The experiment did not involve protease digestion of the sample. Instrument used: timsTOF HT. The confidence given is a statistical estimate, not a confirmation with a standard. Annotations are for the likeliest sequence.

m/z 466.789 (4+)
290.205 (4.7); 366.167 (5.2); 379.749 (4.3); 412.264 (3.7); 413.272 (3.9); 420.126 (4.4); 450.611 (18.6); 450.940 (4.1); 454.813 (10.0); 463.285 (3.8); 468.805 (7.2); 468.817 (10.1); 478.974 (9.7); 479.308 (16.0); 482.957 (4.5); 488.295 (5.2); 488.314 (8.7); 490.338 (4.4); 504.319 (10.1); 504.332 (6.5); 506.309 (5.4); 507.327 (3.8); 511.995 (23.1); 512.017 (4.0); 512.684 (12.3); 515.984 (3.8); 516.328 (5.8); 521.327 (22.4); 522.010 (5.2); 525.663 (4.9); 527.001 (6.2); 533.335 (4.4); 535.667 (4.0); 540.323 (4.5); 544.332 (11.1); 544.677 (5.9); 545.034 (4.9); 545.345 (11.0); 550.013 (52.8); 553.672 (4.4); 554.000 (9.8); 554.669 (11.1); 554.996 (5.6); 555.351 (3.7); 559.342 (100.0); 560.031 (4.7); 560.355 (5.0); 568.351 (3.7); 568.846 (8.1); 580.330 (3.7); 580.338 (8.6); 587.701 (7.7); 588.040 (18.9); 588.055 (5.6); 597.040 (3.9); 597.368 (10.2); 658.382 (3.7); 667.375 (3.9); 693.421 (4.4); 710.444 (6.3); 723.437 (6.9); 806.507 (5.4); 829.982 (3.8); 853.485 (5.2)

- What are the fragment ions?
    597.368 b5
  710.444 b6
  412.264 b7^2+
  468.805 b8^2+
  504.332 b9^2+
  568.846 b10^2+
  450.611 b12^3+
  488.295 b13^3+
  521.327 b14^3+
  559.342 b15^3+
  597.040 b16^3+
  580.330 b5-NH3
  693.421 b6-NH3
  806.507 b7-NH3
  723.437 b13-NH3^2+
  829.982 b15-NH3^2+

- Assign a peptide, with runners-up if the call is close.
  NGRRIILLAEGRLVNLG
How sure: firm, 99%

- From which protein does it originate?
  Adenosylhomocysteinase (Ahcy, P50247), residues 332 to 348 (shared; other genes: 3).

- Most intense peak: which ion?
  m/z: 559.342 | Ion: b15^3+ | Description: the first 15 residues (NGRRIILLAEGRLVN), charge 3+